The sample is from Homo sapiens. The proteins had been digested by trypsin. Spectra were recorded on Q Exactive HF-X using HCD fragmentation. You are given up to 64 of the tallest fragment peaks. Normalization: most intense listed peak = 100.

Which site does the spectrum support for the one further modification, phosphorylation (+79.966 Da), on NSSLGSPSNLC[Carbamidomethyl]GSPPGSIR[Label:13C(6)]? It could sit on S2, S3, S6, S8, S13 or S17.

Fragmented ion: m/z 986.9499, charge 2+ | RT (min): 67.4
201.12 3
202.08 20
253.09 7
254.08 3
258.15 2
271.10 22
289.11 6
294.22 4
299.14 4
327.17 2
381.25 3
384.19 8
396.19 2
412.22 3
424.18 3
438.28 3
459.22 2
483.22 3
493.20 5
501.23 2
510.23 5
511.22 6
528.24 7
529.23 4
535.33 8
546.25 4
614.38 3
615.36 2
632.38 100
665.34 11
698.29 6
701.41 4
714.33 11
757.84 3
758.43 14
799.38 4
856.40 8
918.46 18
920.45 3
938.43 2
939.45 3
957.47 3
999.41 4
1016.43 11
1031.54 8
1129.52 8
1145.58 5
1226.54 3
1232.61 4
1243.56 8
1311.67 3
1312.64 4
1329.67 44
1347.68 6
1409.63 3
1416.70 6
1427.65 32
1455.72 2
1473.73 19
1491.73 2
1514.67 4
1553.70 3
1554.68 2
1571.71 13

S13 is the site: NSSLGSPSNLC[Carbamidomethyl]GS[Phospho]PPGSIR[Label:13C(6)]. The evidence from y(4) at 438.28, y(5) at 535.33 and y(6) at 632.38 fits S13 and not S17. The ions y(8) at 856.40, y(9) at 1016.43 and y(11) at 1243.56 fit S13 and not S8. The ions y(13)^2+ at 714.33, y(9) at 1016.43 and y(13) at 1427.65 fit S13 and not S6.

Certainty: 0.99
Assigned peaks:
y(2)	294.22
y(3)	381.25
y(4)	438.28
y(5)	535.33
y(6)	632.38
y(7)	799.38
y(8)	856.40
y(9)	1016.43
y(10)	1129.52
y(11)	1243.56
y(13)	1427.65
y(13)^2+	714.33
y(14)	1514.67
y(14)^2+	757.84
y(15)	1571.71
b(2)	202.08
b(3)	289.11
b(5)	459.22
b(6)	546.25
b(10)	957.47
y(6)-H2O	614.38
y(6)-NH3	615.36
y(7)-H3PO4	701.41
y(8)-H3PO4	758.43
y(9)-H3PO4	918.46
y(9)-NH3	999.41
y(10)-H3PO4	1031.54
y(11)-H3PO4	1145.58
y(11)-NH3	1226.54
y(12)-H3PO4	1232.61
y(13)-H3PO4	1329.67
y(13)-H2O	1409.63
y(13)-H3PO4^2+	665.34
y(14)-H3PO4	1416.70
y(15)-H3PO4	1473.73
y(15)-H2O	1553.70
y(15)-NH3	1554.68
b(3)-H2O	271.10
b(4)-H2O	384.19
b(6)-H2O	528.24
b(6)-NH3	529.23
b(10)-H2O	939.45
internal SL	201.12
internal SLG	258.15
internal PSN	299.14
internal PSNL	412.22